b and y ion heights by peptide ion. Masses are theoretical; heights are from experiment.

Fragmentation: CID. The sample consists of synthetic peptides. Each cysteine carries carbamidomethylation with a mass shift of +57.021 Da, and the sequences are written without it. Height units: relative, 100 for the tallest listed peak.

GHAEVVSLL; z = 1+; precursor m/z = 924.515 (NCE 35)
[
[266.125,1] = b3
[332.218,1] = y3
[395.167,3] = b4
[431.286,1] = y4
[494.236,12] = b5
[593.304,29] = b6
[659.397,2] = y6
[680.336,17] = b7
[730.435,1] = y7
[793.420,100] = b8
]

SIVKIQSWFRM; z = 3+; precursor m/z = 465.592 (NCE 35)
[
[150.058,1] = y1
[201.123,12] = b2
[227.118,1] = y3²⁺
[271.189,1] = b5²⁺
[300.192,1] = b3
[306.159,1] = y2
[320.157,2] = y4²⁺
[335.218,2] = b6²⁺
[363.673,1] = y5²⁺
[378.734,1] = b7²⁺
[427.703,1] = y6²⁺
[428.287,1] = b4
[453.228,4] = y3
[484.245,1] = y7²⁺
[541.371,1] = b5
[545.308,1] = b9²⁺
[548.292,4] = y8²⁺
[597.826,100] = y9²⁺
[623.359,1] = b10²⁺
[639.307,1] = y4
[654.368,1] = y10²⁺
[669.429,1] = b6
[726.339,2] = y5
[756.461,1] = b7
[854.398,1] = y6
[942.541,1] = b8
[967.482,1] = y7
]

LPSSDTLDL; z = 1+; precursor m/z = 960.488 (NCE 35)
[
[298.176,1] = b3
[360.213,1] = y3
[385.208,2] = b4
[461.261,1] = y4
[500.235,17] = b5
[576.288,1] = y5
[601.283,22] = b6
[663.320,1] = y6
[714.367,32] = b7
[750.352,1] = y7
[829.394,100] = b8
[847.404,22] = y8
]